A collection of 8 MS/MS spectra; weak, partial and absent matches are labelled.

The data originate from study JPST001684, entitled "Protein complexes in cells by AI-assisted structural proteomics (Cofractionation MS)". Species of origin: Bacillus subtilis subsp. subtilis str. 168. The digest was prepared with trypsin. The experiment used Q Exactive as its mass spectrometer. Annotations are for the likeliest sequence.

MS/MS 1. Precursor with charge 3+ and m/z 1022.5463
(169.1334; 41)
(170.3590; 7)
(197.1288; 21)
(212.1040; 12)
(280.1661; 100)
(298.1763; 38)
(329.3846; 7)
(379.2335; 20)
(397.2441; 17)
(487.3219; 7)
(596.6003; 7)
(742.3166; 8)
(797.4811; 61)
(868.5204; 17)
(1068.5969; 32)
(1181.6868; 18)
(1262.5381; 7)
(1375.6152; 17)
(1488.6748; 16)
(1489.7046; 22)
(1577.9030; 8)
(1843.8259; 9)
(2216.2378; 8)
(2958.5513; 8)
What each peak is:
PVT-18 internal	280.1661
y7	797.4811
PVT internal	298.1763
y10	1068.5969
y11	1181.6868
b13	1375.6152
PVTV internal	397.2441
y8	868.5204
b14	1488.6748
y15	1577.9030
y4	487.3219
b12	1262.5381
Peptide: IGM(+15.99)TQVFAEN(-17.03)GDLIPVTVIEAAPNVVLQK
Confidence in the match: 0.30
Other candidates: IGM(+15.99)TQ(-17.03)VFAENGDLIPVTVIEAAPNVVLQK (confidence 0.05)
The site of the modification is ambiguous.

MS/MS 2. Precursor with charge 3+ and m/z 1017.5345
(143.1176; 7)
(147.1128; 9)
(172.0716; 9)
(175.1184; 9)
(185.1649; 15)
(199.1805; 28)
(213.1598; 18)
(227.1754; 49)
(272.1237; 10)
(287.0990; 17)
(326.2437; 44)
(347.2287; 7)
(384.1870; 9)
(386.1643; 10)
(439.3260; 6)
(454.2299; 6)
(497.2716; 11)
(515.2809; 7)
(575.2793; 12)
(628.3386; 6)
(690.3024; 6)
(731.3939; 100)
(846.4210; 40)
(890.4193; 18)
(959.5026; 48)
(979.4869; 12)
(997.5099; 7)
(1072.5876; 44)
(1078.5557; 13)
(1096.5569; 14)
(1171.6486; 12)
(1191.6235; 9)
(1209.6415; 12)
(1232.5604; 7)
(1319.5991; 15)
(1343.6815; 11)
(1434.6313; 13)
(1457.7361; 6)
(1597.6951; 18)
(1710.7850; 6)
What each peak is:
y7	731.3939
II internal	227.1754
y9	959.5026
VII internal	326.2437
y10	1072.5876
y8	846.4210
II-28 internal	199.1805
VI internal	213.1598
NGD internal	287.0990
VI-28 internal	185.1649
b12	1096.5569
b12-18	1078.5557
y11	1171.6486
b11-18	979.4869
b13	1209.6415
b6-18	497.2716
y13	1343.6815
VDG internal	272.1237
NGDV internal	386.1643
NG internal	172.0716
b5-18	384.1870
y1	147.1128
b13-18	1191.6235
b11	997.5099
y3	347.2287
b6	515.2809
y14	1457.7361
Peptide: AATGTIQN(-17.03)GVTVIVDGINGDVIIDPSAETVK
Confidence in the match: 0.30
Other candidates: AATGTIQ(-17.03)NGVTVIVDGINGDVIIDPSAETVK (confidence 0.05)
The site of the modification is ambiguous.

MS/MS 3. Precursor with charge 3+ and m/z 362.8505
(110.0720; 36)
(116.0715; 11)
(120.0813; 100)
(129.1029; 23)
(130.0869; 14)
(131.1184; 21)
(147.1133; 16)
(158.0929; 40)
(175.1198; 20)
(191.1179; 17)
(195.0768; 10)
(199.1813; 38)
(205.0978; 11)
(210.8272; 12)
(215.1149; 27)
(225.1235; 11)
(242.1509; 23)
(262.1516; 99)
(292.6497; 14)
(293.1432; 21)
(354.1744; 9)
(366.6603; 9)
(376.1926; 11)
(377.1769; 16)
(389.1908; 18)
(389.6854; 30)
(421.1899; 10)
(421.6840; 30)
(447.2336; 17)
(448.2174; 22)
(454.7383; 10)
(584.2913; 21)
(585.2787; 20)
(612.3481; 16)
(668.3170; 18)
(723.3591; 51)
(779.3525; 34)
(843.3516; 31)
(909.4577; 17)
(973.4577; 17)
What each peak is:
y2	262.1516
y1-17	158.0929
a2	199.1813
imm H	110.0720
y7-17	843.3516
y7-18^2+	421.6840
LQ internal	242.1509
y4	448.2174
y5^2+	293.1432
y5	585.2787
y1	175.1198
y6-64	668.3170
y8-64	909.4577
y8	973.4577
y3	377.1769
y6^2+	366.6603
Peptide: ILQM(+15.99)HAN(+0.98)SR
Confidence in the match: 0.95
Theoretical neutral mass: 1085.5288 Da

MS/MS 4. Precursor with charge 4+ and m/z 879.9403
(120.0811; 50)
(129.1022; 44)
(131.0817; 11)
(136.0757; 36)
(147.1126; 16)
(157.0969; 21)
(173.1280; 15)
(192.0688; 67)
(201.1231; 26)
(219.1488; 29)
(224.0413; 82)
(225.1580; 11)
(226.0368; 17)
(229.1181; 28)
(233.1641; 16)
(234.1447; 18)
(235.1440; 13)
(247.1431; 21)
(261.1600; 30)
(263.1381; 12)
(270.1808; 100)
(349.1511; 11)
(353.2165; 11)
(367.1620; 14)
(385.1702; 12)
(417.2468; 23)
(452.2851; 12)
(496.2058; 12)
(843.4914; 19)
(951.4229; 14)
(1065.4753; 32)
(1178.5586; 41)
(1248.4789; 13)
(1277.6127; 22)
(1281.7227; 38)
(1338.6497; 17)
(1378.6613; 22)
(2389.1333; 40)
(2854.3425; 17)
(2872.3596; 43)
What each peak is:
b3	270.1808
imm F	120.0811
a2	129.1022
y26	2872.3596
y21	2389.1333
imm Y	136.0757
b4	417.2468
b2	157.0969
y2	234.1447
b26-17	2854.3425
y1	147.1126
EPGT internal	385.1702
Peptide: GVIFVEPGTEVYEGMIVGEHNRDNDLVVN(+0.98)VSK
Confidence in the match: 0.15
Other candidates: GVIFVEPGTEVYEGMIVGEHNRDN(+0.98)DLVVNVSK (confidence 0.15); GVIFVEPGTEVYEGMIVGEHN(+0.98)RDNDLVVNVSK (confidence 0.15); GVIFVEPGTEVYEGMIVGEHNRDNDLVVNVSK with an M+1 precursor (confidence 0.05)

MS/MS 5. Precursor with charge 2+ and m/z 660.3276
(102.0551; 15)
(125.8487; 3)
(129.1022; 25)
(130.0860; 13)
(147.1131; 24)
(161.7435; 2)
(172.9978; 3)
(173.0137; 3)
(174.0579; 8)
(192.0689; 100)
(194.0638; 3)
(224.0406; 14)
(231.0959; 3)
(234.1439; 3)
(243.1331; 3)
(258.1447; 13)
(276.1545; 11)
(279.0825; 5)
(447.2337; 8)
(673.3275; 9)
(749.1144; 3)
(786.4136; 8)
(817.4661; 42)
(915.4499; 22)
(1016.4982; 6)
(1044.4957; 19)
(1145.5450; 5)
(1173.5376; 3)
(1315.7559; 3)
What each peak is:
y1-18	129.1022
y1	147.1131
b7	915.4499
b8	1044.4957
imm E	102.0551
y1-17	130.0860
y2-18	258.1447
y2	276.1545
b5	673.3275
b6	786.4136
b3	447.2337
a8	1016.4982
a9	1145.5450
b9	1173.5376
Peptide: RFE(+14.02)PELEEEK
Confidence in the match: 0.50
Other candidates: R(+14.02)FEPELEEEK (confidence 0.40)
The site of the modification is ambiguous.

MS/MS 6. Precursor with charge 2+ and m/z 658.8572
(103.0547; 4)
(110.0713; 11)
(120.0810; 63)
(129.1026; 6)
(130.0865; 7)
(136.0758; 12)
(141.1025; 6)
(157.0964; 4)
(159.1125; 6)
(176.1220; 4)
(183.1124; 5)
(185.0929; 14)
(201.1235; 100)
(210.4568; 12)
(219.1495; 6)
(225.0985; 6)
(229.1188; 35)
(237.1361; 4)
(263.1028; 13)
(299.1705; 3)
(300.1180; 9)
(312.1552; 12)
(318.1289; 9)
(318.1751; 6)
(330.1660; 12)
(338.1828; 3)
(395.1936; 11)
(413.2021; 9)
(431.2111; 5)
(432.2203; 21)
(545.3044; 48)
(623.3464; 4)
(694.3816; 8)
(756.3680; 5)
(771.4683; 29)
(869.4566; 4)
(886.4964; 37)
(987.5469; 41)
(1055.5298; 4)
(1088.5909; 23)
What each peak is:
a2	201.1235
y4	545.3044
y8	987.5469
y7	886.4964
b2	229.1188
y6	771.4683
y9	1088.5909
y3	432.2203
b3-18	312.1552
b3	330.1660
TTD internal	318.1289
TTD-18 internal	300.1180
b4-18	413.2021
y2	318.1751
b4	431.2111
Peptide: DLTTDLIINE(+14.02)R
Confidence in the match: 0.80
Other candidates: DLTTDLIINER(+14.02) (confidence 0.05)
The site of the modification is ambiguous.

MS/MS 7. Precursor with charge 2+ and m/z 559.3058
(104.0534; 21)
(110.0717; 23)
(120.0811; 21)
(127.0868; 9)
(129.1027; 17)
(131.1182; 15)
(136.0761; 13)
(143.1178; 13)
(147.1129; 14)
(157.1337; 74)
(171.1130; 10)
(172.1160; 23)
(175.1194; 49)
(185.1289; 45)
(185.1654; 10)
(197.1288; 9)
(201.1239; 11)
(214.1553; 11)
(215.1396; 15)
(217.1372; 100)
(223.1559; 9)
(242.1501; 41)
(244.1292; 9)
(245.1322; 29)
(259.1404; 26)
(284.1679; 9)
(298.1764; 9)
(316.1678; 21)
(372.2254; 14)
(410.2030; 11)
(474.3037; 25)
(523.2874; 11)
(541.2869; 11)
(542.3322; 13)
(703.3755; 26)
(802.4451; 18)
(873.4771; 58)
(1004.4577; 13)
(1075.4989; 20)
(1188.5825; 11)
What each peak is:
a2	217.1372
y8	873.4771
y1	175.1194
b2	245.1322
y6	703.3755
y4	474.3037
b3	316.1678
imm M	104.0534
y7	802.4451
Peptide: MIAVNN(+0.98)VSLR
Confidence in the match: 0.70
Other candidates: MIAVN(+0.98)NVSLR (confidence 0.25)
The site of the modification is ambiguous.

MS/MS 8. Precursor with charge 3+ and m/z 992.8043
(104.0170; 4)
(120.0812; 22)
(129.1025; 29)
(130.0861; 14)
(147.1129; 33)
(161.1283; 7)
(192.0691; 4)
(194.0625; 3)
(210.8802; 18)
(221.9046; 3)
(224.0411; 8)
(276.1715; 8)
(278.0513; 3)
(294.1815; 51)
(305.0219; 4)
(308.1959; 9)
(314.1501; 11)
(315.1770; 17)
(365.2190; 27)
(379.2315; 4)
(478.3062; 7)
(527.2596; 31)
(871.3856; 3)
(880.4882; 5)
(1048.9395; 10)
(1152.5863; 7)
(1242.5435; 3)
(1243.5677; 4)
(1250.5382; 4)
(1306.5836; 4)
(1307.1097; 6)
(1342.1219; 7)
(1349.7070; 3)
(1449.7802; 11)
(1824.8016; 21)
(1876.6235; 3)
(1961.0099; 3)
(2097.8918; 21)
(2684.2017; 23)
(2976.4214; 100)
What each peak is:
y2	294.1815
y1	147.1129
b5	527.2596
y1-18	129.1025
y3	365.2190
imm F	120.0812
b16	1824.8016
b3	315.1770
y1-17	130.0861
b18^2+	1048.9395
y2-18	276.1715
b24^2+	1342.1219
y4	478.3062
y10	1152.5863
y8	880.4882
b23^2+	1306.5836
b11	1242.5435
b8	871.3856
Peptide: GTRPDTNEEIERHSSDE(+14.02)EPFSALAFK
Confidence in the match: 0.20
Other candidates: GTRPDTNEEIERHSSDEE(+14.02)PFSALAFK (confidence 0.20)
The site of the modification is ambiguous.